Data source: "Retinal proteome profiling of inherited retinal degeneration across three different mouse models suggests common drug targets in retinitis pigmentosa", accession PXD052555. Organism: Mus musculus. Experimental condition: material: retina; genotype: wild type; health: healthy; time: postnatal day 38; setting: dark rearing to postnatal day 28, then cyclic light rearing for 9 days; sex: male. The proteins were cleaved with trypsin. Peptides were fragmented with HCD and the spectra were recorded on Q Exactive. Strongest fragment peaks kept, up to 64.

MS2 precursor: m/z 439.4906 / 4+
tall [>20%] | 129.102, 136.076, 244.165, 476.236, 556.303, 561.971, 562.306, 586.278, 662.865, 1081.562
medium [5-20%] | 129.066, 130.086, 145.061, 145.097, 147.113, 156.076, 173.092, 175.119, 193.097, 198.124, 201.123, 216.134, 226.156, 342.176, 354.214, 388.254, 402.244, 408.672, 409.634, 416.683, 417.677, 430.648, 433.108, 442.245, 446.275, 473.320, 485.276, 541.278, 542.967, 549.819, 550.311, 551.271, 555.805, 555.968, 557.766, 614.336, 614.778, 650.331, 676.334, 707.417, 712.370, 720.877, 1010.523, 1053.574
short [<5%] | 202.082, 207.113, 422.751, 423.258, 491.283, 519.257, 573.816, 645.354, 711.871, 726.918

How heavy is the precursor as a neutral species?
The neutral mass is 1753.933 Da, from (m/z − 1.00728) × 4.

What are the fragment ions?
y1 +K (147.113), y2 +P (244.165), y11++ (549.819), y12++ +E (614.336), y13++ +P (662.865), y13+++ (442.245), y14++ +K (726.918), y16+++ +SS (542.967), y17+++ +G (561.971), b2 +AG (129.066), b15++ (720.877), y1-H2O (129.102), y1-NH3 (130.086), y2-H2O (226.156), y4-H2O (354.214), y6-H2O (556.303), b5-H2O++ (207.113), b15-H2O++ (711.871), b15-NH3++ (712.370), y17+++ 13C (562.306)

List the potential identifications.
AGSSKPEASRPLTTGAPK
Estimated confidence: confident

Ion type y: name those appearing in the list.
y1, y2, y11, y12, y13, y14, y16 and y17.

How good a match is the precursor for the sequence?
Theoretical m/z 439.4903; mass error +0.6 ppm.

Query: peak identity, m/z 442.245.
Identity of m/z 442.245: y13+++ - the last 13 residues (PEASRPLTTGAPK), charge 3+.